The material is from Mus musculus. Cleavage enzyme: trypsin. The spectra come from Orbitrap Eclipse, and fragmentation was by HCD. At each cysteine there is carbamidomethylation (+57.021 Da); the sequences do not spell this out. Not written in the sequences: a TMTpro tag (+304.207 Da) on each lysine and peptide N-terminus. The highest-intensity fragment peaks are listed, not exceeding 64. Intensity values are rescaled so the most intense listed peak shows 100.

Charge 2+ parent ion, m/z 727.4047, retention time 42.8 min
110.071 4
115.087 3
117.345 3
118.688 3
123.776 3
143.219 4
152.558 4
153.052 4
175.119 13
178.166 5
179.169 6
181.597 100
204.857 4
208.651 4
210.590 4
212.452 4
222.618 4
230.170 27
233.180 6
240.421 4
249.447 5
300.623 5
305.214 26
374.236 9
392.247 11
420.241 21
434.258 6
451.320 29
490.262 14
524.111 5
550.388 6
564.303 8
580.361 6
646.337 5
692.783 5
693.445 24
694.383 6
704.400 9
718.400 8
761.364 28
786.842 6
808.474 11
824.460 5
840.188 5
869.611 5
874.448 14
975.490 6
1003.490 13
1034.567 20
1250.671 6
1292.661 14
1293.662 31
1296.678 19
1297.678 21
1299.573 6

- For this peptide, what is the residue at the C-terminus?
  Lysine (K)

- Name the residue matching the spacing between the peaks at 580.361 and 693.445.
  A gap of 113.084 fits leucine or isoleucine (L/I), residue mass 113.084.

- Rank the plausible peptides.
  1) S(+27.99)PEDLEK | probable

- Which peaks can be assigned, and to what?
  451.320 [y1], 580.361 [y2], 693.445 [y3], 808.474 [y4], 1034.567 [y6], 420.241 [b1], 646.337 [b3], 761.364 [b4], 874.448 [b5], 1003.490 [b6], 392.247 [a1], 975.490 [a6], 718.400 [p-18^2], 305.214 [tag ion]

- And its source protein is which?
  Glutathione S-transferase A1 (Gsta1, P13745), residues 37 to 43; the same sequence is also encoded elsewhere (other genes: 6).

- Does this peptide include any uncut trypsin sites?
  No site was missed.